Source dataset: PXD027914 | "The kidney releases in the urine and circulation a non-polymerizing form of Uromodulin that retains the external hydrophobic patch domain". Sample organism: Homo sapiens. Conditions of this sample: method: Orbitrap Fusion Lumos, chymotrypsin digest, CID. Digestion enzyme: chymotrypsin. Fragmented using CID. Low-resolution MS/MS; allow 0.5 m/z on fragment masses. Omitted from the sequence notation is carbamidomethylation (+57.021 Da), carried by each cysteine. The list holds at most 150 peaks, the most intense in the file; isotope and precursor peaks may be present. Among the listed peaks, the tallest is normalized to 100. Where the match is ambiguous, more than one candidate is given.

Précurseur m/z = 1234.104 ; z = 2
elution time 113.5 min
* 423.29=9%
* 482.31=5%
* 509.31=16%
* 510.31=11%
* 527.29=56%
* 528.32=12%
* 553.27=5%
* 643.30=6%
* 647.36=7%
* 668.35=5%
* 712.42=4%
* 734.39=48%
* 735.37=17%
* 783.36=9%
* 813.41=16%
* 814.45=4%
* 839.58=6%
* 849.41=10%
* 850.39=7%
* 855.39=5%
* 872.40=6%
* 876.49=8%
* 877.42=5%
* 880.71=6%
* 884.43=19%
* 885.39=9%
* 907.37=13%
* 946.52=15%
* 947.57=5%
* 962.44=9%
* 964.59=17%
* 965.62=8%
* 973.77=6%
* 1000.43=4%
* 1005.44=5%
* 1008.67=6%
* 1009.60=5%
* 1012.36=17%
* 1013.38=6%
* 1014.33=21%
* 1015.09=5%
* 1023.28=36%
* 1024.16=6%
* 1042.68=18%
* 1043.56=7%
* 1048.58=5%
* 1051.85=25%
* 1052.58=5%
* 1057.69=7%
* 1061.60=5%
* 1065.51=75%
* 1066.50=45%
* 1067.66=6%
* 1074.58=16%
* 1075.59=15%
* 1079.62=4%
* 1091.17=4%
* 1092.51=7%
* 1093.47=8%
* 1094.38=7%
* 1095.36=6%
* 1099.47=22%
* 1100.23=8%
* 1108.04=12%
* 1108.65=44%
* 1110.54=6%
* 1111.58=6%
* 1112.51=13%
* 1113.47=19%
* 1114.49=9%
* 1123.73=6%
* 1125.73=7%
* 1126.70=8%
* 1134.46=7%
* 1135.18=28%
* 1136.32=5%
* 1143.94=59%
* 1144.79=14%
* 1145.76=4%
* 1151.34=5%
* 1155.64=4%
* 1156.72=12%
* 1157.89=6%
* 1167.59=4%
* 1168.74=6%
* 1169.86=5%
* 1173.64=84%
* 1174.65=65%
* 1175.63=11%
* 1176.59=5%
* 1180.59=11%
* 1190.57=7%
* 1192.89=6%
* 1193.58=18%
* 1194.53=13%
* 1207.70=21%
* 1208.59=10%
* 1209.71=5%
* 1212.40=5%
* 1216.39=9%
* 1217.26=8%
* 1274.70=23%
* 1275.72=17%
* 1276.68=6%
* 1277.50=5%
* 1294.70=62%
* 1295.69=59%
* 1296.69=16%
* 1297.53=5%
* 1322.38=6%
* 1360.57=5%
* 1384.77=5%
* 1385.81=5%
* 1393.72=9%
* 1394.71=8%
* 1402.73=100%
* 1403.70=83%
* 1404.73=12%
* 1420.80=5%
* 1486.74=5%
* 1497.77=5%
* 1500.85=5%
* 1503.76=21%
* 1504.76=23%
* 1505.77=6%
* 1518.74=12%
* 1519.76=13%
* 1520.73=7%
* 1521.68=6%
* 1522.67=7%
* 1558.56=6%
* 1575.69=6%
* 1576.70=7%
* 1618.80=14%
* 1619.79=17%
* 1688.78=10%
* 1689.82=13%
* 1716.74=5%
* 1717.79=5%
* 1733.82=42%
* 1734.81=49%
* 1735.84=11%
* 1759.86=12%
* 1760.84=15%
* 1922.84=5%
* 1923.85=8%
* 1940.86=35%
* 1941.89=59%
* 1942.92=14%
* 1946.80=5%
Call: QLLGDPPPQQVTQTDDPDVGLAY 90%
Modified residues: none; Chemical formula: C108H167N27O39; Monoisotopic mass: 2466.1914 Da; Bonds covered: 10 of 22; Order not fixed by the main ion series: Q1-D5, P6-Q9, P17-V19, G20-Y23
Ion assignments: y4 = 423.29, b5-H2O = 509.31, b5 = 527.29, b5 isotope = 528.32, y7 = 734.39, y7 isotope = 735.37, y8 = 849.41, y8 isotope = 850.39, b9 = 946.52, b9 isotope = 947.57, b10-NH3 = 1057.69, y10 = 1065.51, y10 isotope = 1066.50, b10 = 1074.58, b11-H2O = 1155.64, b11 = 1173.64, b11 isotope = 1174.65, y11 = 1193.58, y11 isotope = 1194.53, b12 = 1274.70, b12 isotope = 1275.72, y12 = 1294.70, y12 isotope = 1295.69, b13-H2O = 1384.77, y13 = 1393.72, y13 isotope = 1394.71, b13 = 1402.73, b13 isotope = 1403.70, b14-NH3 = 1486.74, b14 = 1503.76, b15 = 1618.80, b15 isotope = 1619.79, b16-NH3 = 1716.74, b16-NH3 isotope = 1717.79, b16 = 1733.82, b16 isotope = 1734.81, y18-H2O = 1922.84, y18 = 1940.86